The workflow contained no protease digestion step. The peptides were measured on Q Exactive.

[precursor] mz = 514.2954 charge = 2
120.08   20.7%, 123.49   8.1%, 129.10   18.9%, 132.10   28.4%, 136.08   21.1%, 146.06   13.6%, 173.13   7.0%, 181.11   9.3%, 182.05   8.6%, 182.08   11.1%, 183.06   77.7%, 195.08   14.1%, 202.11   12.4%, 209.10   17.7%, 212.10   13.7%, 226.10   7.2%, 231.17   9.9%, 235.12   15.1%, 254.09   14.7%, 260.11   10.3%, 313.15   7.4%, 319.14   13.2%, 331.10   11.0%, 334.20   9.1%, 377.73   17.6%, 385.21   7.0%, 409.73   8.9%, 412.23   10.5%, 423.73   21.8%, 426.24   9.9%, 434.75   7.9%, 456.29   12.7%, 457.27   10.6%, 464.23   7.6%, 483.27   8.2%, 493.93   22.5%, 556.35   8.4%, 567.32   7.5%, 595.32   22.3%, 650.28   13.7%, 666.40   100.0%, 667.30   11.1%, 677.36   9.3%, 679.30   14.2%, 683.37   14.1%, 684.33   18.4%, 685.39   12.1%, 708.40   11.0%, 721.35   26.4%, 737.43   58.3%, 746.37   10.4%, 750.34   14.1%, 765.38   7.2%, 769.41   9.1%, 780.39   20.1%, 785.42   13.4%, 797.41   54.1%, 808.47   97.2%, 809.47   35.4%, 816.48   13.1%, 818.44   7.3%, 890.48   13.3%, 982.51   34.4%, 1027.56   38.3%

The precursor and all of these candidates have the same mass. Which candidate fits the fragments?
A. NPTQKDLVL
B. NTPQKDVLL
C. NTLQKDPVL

The answer is NPTQKDLVL, option A. Matching the b and y ions to the spectrum gives 8 for A, 4 for B and 4 for C.

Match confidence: confident, 99%
Assigned peaks: 132.10 = y1 | 195.08 = b2-17 | 212.10 = b2 | 231.17 = y2 | 313.15 = b3 | 457.27 = y8(2+) | 667.30 = b6-17 | 684.33 = b6 | 780.39 = b7-17 | 797.41 = b7 | 816.48 = y7